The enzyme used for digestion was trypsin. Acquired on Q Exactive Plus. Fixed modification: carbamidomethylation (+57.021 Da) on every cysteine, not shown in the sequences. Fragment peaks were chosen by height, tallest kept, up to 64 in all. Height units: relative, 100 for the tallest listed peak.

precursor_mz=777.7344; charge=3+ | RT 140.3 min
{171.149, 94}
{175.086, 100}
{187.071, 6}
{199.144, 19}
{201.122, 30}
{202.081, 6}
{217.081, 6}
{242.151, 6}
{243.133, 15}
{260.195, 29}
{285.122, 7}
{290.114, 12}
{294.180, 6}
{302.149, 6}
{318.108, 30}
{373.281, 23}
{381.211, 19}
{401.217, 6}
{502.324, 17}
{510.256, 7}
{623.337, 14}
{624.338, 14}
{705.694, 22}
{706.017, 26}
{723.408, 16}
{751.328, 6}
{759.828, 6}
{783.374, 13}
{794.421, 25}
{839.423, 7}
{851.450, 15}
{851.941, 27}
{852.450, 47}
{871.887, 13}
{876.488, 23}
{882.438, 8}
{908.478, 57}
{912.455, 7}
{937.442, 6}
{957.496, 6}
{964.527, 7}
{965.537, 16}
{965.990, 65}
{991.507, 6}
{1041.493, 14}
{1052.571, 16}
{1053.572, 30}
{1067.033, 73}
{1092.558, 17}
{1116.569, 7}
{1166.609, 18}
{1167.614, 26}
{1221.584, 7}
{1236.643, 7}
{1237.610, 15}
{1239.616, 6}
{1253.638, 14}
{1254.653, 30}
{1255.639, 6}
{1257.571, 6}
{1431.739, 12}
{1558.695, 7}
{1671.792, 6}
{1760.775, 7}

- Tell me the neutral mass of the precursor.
  2330.181 Da = 3 × (m/z − 1.00728).

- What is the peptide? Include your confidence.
  VVW[+15.9949]DLDRPLETDCTLELLK
Conf.: fairly high

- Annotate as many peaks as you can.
  171.149 -> a2+; 199.144 -> b2+; 217.081 -> int TD; 243.133 -> int LE; 260.195 -> y2+; 290.114 -> int W[+15.9949]D-CO; 302.149 -> int VW[+15.9949]; 318.108 -> int W[+15.9949]D; 373.281 -> y3+; 401.217 -> b3+; 502.324 -> y4+; 794.421 -> y13++; 851.941 -> y14++; 852.450 -> y14++ 13C; 876.488 -> y7+; 882.438 -> b7-H2O+; 908.478 -> y15++; 957.496 -> y16-NH3++; 965.990 -> y16++; 991.507 -> y8+; 1067.033 -> y17++; 1092.558 -> y9+; 1116.569 -> y18++; 1221.584 -> y10+; 1239.616 -> b10+; 1431.739 -> y12+